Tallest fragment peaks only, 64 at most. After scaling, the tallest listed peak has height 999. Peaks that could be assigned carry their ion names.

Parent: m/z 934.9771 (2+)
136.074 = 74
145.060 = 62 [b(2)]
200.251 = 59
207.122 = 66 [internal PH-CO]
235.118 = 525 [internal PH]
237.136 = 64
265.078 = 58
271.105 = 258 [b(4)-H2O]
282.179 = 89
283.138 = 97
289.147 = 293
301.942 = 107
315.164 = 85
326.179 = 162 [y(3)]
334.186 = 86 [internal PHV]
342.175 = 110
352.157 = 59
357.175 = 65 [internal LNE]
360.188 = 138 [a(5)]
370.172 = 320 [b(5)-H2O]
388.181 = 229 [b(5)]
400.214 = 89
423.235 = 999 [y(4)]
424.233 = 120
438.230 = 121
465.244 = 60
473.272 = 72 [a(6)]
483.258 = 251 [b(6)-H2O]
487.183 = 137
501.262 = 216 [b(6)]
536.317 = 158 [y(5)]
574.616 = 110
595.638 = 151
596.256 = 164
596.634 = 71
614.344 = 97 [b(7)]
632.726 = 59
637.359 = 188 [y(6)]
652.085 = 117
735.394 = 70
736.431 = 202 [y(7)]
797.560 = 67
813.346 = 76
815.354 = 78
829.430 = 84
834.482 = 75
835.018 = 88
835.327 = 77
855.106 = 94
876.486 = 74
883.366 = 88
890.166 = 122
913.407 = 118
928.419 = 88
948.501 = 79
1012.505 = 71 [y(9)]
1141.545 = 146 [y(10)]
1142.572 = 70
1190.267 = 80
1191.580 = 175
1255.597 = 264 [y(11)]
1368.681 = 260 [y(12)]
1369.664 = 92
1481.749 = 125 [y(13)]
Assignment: SGGSVLLNEM(+15.99)EVTLPHVA - almost certain
Molecular formula: C80H133N21O28S; Calculated mass: 1867.9350 Da; Share of listed intensity explained: 55%; Backbone bonds with an ion: 11 of 17; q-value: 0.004; Taxon: Mus musculus; Peptide ends: one end was not made by the enzyme

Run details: Sample from Mus musculus. Sample conditions: strain: C57BL/6N; material: colonic mucus, MUC2 gel band; genotype: wild type. Protease used: trypsin. MS used: Q Exactive HF.